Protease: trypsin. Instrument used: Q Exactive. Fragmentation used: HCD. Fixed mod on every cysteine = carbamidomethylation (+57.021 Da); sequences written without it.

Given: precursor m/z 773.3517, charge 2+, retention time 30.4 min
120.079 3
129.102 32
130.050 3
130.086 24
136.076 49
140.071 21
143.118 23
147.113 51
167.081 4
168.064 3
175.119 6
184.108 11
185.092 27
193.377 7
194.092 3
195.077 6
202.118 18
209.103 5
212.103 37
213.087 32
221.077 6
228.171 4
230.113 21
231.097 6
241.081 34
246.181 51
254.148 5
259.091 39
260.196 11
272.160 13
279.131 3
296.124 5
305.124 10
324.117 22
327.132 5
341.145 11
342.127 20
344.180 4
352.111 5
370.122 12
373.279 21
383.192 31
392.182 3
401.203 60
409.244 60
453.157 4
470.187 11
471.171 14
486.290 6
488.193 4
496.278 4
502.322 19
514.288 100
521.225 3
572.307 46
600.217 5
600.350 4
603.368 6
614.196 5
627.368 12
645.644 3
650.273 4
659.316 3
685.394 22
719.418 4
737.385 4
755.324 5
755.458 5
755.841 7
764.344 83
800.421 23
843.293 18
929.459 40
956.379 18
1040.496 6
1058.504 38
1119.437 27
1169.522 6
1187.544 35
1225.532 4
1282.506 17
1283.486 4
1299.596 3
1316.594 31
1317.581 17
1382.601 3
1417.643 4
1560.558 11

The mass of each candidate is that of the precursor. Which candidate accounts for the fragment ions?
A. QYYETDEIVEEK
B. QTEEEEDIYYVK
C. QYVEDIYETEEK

B
Counting the matched b and y ions gives 2 for A, 13 for B and 2 for C.

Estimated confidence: secure
Annotated peaks: y1-H2O = 129.102 | y1-NH3 = 130.086 | immonium Y = 136.076 | y1 = 147.113 | a2 = 202.118 | b2-H2O = 212.103 | b2-NH3 = 213.087 | y2-H2O = 228.171 | b2 = 230.113 | int TE = 231.097 | int EE-H2O = 241.081 | y2 = 246.181 | int EE = 259.091 | int YY = 327.132 | b3-H2O = 341.145 | b3-NH3 = 342.127 | int DIY = 392.182 | y3 = 409.244 | b4-H2O = 470.187 | b4-NH3 = 471.171 | b4 = 488.193 | int EDIY = 521.225 | y4 = 572.307 | b5-NH3 = 600.217 | y5 = 685.394 | precursor-H2O^2 = 764.344 | y6 = 800.421 | b7-H2O = 843.293 | y7 = 929.459 | b8-H2O = 956.379 | y8-H2O = 1040.496 | y8 = 1058.504 | b9-H2O = 1119.437 | y9-H2O = 1169.522 | y9 = 1187.544 | b10-H2O = 1282.506 | b10-NH3 = 1283.486 | y10 = 1316.594 | y11 = 1417.643